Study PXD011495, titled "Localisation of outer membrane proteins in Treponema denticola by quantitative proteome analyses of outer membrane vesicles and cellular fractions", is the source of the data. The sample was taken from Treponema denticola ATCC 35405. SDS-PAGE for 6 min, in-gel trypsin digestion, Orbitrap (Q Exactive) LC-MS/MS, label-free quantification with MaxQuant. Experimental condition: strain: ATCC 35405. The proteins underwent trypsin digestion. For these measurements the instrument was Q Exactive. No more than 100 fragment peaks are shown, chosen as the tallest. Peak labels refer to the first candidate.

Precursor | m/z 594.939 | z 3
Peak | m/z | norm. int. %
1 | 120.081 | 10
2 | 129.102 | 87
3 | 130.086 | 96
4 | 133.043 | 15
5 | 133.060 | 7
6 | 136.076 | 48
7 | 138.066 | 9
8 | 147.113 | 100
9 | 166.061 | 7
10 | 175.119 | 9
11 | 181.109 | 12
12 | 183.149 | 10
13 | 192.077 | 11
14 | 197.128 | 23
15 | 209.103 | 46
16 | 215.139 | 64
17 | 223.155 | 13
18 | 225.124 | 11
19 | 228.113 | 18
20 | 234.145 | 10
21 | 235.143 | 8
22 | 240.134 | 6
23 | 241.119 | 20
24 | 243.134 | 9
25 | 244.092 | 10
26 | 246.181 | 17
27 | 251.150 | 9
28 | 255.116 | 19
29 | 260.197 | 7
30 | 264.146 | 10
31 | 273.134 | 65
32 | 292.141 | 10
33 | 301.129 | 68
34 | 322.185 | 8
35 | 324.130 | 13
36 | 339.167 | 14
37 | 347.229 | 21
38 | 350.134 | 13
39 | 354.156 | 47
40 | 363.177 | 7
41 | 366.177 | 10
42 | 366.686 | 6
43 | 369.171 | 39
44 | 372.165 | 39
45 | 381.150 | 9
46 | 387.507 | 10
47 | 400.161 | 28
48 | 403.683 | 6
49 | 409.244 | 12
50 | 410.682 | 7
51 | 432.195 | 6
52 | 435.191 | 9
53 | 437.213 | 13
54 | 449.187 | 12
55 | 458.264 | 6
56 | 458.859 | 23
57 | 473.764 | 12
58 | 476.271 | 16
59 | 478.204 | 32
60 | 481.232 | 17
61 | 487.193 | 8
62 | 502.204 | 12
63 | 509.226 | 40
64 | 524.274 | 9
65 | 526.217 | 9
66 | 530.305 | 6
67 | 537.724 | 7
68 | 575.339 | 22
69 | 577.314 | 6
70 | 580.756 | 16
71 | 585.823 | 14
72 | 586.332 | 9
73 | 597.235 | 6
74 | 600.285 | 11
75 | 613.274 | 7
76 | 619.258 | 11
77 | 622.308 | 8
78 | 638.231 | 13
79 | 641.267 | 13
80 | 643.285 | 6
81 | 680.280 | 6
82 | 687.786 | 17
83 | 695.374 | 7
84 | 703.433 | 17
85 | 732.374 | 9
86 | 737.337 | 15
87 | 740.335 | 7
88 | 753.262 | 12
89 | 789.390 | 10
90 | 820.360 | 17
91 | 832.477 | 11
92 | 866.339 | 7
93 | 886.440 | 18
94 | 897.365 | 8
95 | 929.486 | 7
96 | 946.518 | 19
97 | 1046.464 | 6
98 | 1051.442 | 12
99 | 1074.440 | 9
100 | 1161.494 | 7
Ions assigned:
129.102 → y1-H2O
130.086 → y1-NH3
133.043 → immonium C(cam)
136.076 → immonium Y
147.113 → y1
181.109 → internal AH-CO
209.103 → internal AH
223.155 → internal HI-CO
246.181 → y2
251.150 → internal HI
255.116 → b4++
273.134 → a2
292.141 → internal PGH
301.129 → b2
322.185 → internal AHI
324.130 → internal HAD
350.134 → internal ADY
354.156 → b3-H2O
363.177 → internal PGHA
366.177 → internal HID
366.686 → y6++
369.171 → b6++
372.165 → b3
381.150 → internal GHAD
409.244 → y3
437.213 → internal AHID
449.187 → b7++
478.204 → internal PGHAD
481.232 → a4
487.193 → internal HADY
509.226 → b4
524.274 → y4
526.217 → b9++
622.308 → b5
641.267 → internal PGHADY
687.786 → b12++
732.374 → y6
737.337 → b6
789.390 → y7
886.440 → y8
897.365 → b7
1046.464 → y9
1051.442 → b9
1161.494 → y10
Peptide: HYAHIDC[Carbamidomethyl]PGHADYVK (high, 99%)
Modifications: carbamidomethylation on C7 | Elemental formula: C79H111N23O23S | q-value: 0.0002 | Source protein: Elongation factor Tu (tuf, Q73PN3) | Measured neutral mass: 1781.795 Da | Order taken from the database: H1-Y2, H10-A11